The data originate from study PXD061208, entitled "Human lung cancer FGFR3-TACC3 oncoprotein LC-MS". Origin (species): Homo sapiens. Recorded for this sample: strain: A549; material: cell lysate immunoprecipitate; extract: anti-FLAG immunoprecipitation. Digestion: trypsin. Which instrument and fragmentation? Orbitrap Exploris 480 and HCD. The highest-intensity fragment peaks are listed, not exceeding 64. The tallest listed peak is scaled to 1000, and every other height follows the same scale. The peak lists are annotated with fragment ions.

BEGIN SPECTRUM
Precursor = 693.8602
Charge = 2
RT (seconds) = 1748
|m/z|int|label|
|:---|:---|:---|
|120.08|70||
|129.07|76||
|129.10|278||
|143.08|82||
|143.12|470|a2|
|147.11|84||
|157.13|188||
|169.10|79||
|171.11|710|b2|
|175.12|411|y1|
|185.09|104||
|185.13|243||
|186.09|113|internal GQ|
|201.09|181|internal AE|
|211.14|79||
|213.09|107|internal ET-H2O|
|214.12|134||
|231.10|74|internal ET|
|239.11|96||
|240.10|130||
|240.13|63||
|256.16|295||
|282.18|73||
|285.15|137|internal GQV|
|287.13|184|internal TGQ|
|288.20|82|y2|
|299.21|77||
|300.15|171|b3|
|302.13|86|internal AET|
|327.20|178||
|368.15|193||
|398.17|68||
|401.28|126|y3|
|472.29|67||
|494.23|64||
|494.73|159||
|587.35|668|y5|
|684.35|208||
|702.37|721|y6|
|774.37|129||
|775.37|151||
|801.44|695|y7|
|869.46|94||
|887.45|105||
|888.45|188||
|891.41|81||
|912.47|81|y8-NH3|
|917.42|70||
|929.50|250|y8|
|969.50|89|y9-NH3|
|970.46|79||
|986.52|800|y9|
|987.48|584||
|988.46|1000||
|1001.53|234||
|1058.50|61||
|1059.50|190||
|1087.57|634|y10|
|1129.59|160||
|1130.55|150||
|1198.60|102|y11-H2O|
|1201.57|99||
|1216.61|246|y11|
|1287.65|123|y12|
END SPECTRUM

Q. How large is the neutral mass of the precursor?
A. 1385.706 Da, the result of (m/z minus 1.00728) times 2.

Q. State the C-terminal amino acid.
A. Arginine, R.

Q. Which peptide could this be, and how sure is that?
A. VAETGQVDGELIR
Certainty: confident, 99%
Competing matches: none close